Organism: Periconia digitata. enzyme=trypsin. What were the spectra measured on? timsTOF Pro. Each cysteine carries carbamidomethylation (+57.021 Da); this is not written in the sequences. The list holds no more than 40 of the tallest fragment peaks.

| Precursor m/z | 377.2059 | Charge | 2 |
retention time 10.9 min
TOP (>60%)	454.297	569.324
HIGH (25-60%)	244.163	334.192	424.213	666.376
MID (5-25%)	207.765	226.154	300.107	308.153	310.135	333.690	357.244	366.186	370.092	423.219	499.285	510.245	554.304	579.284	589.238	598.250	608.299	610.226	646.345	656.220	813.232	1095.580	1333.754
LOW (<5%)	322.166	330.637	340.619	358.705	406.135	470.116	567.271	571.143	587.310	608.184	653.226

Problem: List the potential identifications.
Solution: SPDPIPK [very strong]

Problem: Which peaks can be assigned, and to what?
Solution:
- 226.154: y2-H2O
- 244.163: y2
- 310.135: int(PDP)
- 333.690: y6^2+
- 357.244: y3
- 423.219: int(PDPI)
- 454.297: y4
- 510.245: b5
- 569.324: y5
- 666.376: y6